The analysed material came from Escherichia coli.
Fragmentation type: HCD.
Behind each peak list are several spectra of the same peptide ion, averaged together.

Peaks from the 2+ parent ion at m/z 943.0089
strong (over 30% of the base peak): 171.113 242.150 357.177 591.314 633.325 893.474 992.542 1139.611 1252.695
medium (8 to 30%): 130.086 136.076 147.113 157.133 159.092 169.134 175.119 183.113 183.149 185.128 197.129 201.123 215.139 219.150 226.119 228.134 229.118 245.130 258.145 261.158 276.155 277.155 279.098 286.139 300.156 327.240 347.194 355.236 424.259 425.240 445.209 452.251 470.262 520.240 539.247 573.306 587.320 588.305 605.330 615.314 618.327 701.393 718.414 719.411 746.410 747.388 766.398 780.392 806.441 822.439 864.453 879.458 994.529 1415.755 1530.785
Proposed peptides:
1. LGALDYLFVSSKPFAEK, 0.99
Monoisotopic mass: 1884.0033 Da; Intensity explained: 79%; Cleavages seen: 14 of 16; From protein: HTH-type transcriptional regulator ArgP (argP, P0A8S1); Protein positions: 159-175
Marked peaks:
mz,ion
130.086,y1-NH3+
136.076,imm. Y
147.113,y1+
157.133,AL-CO internal
171.113,b2+
185.128,AL internal
201.123,LD-CO internal
229.118,LD internal
242.150,b3+
245.130,PF internal
258.145,y2-H2O+
261.158,LF internal
276.155,y2+
277.155,YL internal
279.098,DY internal
300.156,ALD internal
327.240,a4+
347.194,y3+
355.236,b4+
357.177,GALD internal
445.209,PFAE internal
452.251,b5-H2O+
470.262,b5+
539.247,DYLF internal
573.306,y5-H2O+
591.314,y5+
605.330,a6+
615.314,b6-H2O+
633.325,b6+
701.393,y6-H2O+
718.414,a7+
719.411,y6+
746.410,b7+
806.441,y7+
822.439,y14++
893.474,b8+
992.542,b9+
1139.611,y10+
1252.695,y11+
1415.755,y12+
1530.785,y13+